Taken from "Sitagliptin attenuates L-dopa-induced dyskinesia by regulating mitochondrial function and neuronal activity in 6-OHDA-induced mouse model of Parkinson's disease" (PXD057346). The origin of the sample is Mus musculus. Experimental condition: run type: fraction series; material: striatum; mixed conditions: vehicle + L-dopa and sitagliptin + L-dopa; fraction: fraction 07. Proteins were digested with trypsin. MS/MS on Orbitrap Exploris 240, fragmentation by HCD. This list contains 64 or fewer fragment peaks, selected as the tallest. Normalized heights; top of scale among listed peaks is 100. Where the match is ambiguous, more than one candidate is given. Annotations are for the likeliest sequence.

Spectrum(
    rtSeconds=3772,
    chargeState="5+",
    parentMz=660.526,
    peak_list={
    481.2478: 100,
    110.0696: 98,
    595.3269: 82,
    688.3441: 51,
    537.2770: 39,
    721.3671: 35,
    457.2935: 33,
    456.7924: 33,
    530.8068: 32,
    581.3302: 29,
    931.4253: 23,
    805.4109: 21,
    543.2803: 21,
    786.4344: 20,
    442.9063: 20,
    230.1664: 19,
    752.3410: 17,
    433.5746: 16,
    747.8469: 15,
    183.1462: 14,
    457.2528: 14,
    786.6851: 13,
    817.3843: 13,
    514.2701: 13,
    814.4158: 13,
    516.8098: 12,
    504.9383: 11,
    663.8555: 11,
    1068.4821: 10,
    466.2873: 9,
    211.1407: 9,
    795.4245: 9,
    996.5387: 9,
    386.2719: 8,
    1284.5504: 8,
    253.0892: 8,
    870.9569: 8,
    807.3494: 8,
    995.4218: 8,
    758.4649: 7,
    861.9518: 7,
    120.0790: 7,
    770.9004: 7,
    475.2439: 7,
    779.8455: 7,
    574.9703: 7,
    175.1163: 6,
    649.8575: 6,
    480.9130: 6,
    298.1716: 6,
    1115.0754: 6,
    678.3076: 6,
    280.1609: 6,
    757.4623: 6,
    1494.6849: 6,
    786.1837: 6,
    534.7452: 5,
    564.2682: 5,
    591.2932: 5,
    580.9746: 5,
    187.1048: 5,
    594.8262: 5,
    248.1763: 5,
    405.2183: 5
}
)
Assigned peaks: 175.12 [y1 +R]; 752.34 [y5]; 995.42 [y7 +NE]; 779.85 [y12(2+)]; 386.27 [b3(2+) +[+229.1629]-ALK[+229.1629]]; 466.29 [b4(2+) +C[+57.0215]]; 530.81 [b5(2+) +E]; 595.33 [b6(2+) +E]; 663.86 [b7(2+) +H]; 442.91 [b7(3+)]; 721.37 [b8(2+) +D]; 481.25 [b8(3+)]; 770.90 [b9(2+) +V]; 514.27 [b9(3+)]; 814.42 [b10(2+) +S]; 543.28 [b10(3+)]; 870.96 [b11(2+) +L]; 580.97 [b11(3+)]; 405.22 [y3-CH4SO]; 591.29 [y4-CH4SO]; 688.34 [y5-CH4SO]; 817.38 [y6-CH4SO]; 931.43 [y7-CH4SO]; 1068.48 [y8-CH4SO]; 1284.55 [y10-CH4SO]; 1494.68 [y12-CH4SO]; 747.85 [y12-CH4SO(2+)]; 805.41 [b10-H2O(2+)]; 861.95 [b11-H2O(2+)]; 183.15 [internal LP-CO]; 187.10 [internal VS]; 211.14 [internal LP]; 253.09 [internal HD]; 280.16 [internal SLP-H2O]; 298.17 [internal SLP]; 564.27 [internal PLSEH]; 678.31 [internal PLSEHN]; 110.07 [imm. H]; 120.08 [imm. F]; 230.17 [cleaved tag]
Match: [+229.1629]-ALK[+229.1629]C[+57.0215]EEHDVSLPLSEHNEPWFM[+15.9949]R
Assignment confidence: very high, 99%
Calculated monoisotopic mass: 3297.6316 Da | Matched intensity: 71% | Backbone bonds with an ion: 12 of 22 | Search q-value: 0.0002 | Protein's organism: Mus musculus